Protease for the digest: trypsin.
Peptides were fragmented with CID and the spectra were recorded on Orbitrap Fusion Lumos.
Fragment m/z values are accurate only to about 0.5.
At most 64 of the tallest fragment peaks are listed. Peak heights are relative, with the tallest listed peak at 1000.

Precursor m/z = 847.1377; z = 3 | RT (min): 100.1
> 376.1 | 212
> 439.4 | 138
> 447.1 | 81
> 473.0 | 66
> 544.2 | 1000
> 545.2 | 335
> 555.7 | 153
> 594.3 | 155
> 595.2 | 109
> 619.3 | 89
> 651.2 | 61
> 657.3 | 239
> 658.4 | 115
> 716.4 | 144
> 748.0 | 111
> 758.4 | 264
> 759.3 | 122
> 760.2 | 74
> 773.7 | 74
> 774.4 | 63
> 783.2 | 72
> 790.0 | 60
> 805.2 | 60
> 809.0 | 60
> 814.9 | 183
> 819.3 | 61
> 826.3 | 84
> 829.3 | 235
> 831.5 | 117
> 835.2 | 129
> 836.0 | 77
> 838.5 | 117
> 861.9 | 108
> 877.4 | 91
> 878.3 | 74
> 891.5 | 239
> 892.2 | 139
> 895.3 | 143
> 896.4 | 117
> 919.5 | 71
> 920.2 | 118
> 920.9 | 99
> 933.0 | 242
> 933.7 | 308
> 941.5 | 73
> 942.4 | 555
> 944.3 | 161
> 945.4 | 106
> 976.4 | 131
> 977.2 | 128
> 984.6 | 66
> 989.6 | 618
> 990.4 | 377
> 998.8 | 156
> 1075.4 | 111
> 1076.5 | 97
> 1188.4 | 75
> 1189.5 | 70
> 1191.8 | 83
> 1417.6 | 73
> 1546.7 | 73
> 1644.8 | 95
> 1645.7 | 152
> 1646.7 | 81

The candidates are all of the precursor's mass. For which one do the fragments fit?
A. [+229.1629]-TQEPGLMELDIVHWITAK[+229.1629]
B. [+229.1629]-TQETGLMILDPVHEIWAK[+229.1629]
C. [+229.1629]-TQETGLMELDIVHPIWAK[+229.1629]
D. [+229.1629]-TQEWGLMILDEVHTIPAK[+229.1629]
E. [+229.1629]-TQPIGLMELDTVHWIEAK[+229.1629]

Option: D; peptide: [+229.1629]-TQEWGLMILDEVHTIPAK[+229.1629].

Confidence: confident, 99%
Fragment annotation:
- 376.1: y1
- 447.1: y2
- 544.2: y3
- 545.2: y3 iso1
- 651.2: b9(2+)
- 657.3: y4
- 658.4: y4 iso1
- 758.4: y5
- 759.3: y5 iso1
- 774.4: b4
- 877.4: y6-18
- 891.5: b13(2+)
- 895.3: y6
- 933.0: b14-18(2+)
- 942.4: b14(2+)
- 944.3: b6
- 945.4: b6 iso1
- 976.4: y15(2+)
- 989.6: b15-18(2+)
- 998.8: b15(2+)
- 1075.4: b7
- 1188.4: b8
- 1189.5: b8 iso1
- 1644.8: b12